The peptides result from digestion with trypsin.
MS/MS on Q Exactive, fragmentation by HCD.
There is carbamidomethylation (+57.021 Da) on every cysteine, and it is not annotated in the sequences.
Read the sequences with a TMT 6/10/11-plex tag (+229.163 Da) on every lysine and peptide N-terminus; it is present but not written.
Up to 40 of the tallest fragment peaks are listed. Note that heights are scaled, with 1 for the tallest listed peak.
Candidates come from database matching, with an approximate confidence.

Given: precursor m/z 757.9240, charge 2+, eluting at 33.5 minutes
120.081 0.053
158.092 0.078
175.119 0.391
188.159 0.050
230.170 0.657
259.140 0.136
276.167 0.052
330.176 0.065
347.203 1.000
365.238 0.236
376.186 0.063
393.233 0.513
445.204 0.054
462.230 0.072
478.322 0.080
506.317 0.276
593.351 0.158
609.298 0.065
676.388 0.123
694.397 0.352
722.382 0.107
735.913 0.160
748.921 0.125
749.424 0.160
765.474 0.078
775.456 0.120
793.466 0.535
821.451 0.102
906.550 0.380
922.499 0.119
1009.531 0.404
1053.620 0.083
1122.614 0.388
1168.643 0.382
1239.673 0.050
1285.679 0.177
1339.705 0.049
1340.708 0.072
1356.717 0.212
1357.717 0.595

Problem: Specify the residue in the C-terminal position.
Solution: The residue is arginine (R).

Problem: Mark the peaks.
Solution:
175.12 y1
276.17 y2
347.20 y3
462.23 y4
609.30 y5
722.38 y6
821.45 y7
922.50 y8
1009.53 y9
1122.61 y10
393.23 b1
506.32 b2
593.35 b3
694.40 b4
793.47 b5
906.55 b6
1053.62 b7
1168.64 b8
1239.67 b9
158.09 y1-NH3
259.14 y2-NH3
330.18 y3-NH3
445.20 y4-NH3
676.39 b4-H2O
775.46 b5-H2O
365.24 a1
478.32 a2
765.47 a5
748.92 precursor-H2O(2+)
376.19 int. LFD
120.08 F immonium
230.17 tag ion
749.42 precursor-H2O(2+) M+1

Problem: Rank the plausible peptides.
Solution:
1. YLSTVLFDATR, almost certain